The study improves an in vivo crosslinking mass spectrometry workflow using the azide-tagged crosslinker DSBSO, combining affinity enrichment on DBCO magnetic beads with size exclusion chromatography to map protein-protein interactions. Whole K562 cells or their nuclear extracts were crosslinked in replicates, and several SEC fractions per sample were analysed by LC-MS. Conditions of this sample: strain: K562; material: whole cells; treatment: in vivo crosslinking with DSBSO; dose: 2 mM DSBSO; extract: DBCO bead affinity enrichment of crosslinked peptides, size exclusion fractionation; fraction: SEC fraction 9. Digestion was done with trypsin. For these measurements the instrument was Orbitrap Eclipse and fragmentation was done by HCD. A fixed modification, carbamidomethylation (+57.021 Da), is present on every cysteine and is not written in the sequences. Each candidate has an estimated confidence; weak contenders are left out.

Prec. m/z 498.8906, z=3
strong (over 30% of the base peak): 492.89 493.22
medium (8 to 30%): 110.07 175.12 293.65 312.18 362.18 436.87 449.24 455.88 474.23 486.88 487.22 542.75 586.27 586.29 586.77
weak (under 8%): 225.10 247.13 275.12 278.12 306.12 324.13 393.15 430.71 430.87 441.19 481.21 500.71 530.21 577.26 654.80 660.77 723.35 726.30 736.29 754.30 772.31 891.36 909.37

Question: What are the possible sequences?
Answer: EGHSHSHHHHHR
Posterior probability: 0.99

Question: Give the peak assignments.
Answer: 493.22 = parent-H2O+++ isotope, 492.89 = parent-H2O+++, 110.07 = H immonium, 449.24 = y3+, 436.87 = y10+++, 175.12 = y1+, 362.18 = y5++, 586.77 = y9++ isotope, 586.29 = y4+, 293.65 = y4++, 586.27 = y9++, 542.75 = y8++, 474.23 = y7++, 312.18 = y2+, 455.88 = y11+++, 723.35 = y5+, 324.13 = b3+, 275.12 = int(HH), 306.12 = b3-H2O+, 225.10 = int(HS), 754.30 = b7-H2O+, 430.71 = y6++, 772.31 = b7+, 577.26 = y9-H2O++, 393.15 = b4-H2O+, 654.80 = y10++, 530.21 = b5-H2O+, 891.36 = b8-H2O+, 909.37 = b8+, 660.77 = b11++, 247.13 = int(HH-CO)